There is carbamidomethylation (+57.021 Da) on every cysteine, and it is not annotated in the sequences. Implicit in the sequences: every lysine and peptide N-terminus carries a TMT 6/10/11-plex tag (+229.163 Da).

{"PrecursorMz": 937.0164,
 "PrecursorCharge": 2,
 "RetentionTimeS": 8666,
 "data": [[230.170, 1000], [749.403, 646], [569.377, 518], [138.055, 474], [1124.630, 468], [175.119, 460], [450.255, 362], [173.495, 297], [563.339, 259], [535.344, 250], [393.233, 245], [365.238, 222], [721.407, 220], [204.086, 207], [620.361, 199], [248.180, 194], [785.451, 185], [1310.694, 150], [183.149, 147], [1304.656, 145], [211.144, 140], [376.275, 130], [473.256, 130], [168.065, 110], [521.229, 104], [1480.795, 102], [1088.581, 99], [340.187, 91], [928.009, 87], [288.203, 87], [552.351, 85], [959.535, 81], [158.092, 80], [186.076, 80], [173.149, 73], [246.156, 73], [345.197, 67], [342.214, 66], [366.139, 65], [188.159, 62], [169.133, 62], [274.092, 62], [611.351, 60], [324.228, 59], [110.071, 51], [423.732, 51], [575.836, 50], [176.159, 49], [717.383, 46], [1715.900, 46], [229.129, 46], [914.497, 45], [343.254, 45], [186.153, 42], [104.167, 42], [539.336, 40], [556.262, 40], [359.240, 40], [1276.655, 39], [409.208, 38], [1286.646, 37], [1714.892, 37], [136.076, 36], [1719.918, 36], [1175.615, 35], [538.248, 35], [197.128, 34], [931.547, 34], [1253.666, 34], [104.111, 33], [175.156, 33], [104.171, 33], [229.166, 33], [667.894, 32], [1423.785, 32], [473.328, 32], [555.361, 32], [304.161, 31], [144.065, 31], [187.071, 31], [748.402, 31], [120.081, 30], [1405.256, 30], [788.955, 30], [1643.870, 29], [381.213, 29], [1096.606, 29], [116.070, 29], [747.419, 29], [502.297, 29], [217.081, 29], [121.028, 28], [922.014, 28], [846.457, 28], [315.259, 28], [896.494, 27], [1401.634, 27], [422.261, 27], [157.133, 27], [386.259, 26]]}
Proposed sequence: YGIGEPLESEPIIAR (secure)
Formula: C82[13C]4H138N19[15N]O26
Precursor error: -0.7 ppm
Share of listed intensity explained: 65%
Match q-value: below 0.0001
Measured neutral mass: 1872.018 Da
Order not fixed by the main ion series: P11-I12
Ion assignments: 136.076 is Y immonium, 158.092 is y1-NH3, 175.119 is y1, 183.149 is int. PL-CO, 187.071 is int. GE, 211.144 is int. PL, 217.081 is int. ES, 229.129 is y2-NH3, 230.170 is whole tag, 246.156 is y2, 324.228 is int. PII, 340.187 is int. EPL, 342.214 is y3-NH3, 359.240 is y3, 365.238 is a1, 393.233 is b1, 422.261 is a2, 450.255 is b2, 535.344 is a3, 552.351 is y5-NH3, 556.262 is int. PLESE, 563.339 is b3, 569.377 is y5, 620.361 is b4, 721.407 is a5, 749.403 is b5, 785.451 is y7, 846.457 is b6, 914.497 is y8, 928.009 is p-H2O^2+, 931.547 is a7, 959.535 is b7, 1088.581 is b8, 1124.630 is y10, 1175.615 is b9, 1253.666 is y11, 1276.655 is a10, 1286.646 is b10-H2O, 1304.656 is b10, 1310.694 is y12, 1423.785 is y13, 1480.795 is y14

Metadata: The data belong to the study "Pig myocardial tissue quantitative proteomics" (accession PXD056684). Taxonomy: Sus scrofa domesticus. Conditions of this sample: strain: Large White; material: myocardial tissue. Proteins were proteolysed with trypsin. How were the spectra acquired? On Orbitrap Fusion, using HCD.